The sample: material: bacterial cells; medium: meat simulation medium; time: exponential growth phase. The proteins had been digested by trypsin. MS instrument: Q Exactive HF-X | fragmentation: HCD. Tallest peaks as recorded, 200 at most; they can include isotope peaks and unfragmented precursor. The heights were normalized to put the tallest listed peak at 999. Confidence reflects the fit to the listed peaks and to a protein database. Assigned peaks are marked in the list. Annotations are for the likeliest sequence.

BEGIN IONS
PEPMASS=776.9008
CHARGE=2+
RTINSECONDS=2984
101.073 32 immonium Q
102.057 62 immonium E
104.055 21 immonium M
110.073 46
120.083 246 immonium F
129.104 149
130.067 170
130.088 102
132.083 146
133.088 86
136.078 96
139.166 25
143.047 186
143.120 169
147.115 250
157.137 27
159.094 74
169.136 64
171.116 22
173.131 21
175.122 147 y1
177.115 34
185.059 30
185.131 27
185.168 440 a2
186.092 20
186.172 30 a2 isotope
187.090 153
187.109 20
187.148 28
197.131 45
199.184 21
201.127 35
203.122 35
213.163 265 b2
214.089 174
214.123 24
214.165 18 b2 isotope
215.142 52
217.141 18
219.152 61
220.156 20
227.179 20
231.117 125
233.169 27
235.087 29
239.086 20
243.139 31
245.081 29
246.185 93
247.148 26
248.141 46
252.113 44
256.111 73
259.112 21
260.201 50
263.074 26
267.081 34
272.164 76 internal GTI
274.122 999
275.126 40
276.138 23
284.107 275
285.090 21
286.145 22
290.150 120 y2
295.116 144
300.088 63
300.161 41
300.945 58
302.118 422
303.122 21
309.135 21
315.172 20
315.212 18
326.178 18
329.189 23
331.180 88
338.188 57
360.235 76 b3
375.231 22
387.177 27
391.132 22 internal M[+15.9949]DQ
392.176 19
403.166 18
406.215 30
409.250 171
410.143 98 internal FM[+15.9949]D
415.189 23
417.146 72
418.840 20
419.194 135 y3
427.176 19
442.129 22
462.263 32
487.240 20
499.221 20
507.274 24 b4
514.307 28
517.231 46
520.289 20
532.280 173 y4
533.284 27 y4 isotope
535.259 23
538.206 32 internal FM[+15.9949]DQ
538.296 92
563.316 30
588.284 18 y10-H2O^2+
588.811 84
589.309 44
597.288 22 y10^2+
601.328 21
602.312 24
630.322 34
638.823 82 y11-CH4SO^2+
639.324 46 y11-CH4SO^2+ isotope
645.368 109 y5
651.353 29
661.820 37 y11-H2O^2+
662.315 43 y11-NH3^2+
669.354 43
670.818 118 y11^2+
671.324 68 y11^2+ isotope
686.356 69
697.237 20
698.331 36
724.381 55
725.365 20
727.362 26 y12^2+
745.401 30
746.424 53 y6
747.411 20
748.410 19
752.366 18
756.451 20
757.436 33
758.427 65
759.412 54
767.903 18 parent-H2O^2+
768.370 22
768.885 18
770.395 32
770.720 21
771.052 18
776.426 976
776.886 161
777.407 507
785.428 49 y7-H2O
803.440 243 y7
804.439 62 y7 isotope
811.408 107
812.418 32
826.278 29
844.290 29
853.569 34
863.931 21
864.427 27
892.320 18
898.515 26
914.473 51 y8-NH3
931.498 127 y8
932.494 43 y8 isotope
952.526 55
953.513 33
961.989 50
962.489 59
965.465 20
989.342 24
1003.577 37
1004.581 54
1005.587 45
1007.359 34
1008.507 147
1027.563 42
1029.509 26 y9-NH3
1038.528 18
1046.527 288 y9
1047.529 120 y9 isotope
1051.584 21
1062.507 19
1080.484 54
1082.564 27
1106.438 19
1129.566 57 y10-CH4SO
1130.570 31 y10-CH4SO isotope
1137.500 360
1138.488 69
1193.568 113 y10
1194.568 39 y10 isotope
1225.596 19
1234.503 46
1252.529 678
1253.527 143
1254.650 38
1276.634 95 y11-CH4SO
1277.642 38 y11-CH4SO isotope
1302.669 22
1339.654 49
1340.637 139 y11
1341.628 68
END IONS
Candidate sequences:
- VIFM[+15.9949]DQGTILEDR (prob. 0.99)
PTMs: oxidation on M4
Chemical formula: C67H109N17O23S
Calculated mass: 1551.7603 Da
Precursor mass error: +17.2 ppm
Share of listed intensity explained: 27%
Bond coverage: 12 of 12
Observed mass: 1551.787 Da
Residues the ladder does not order: none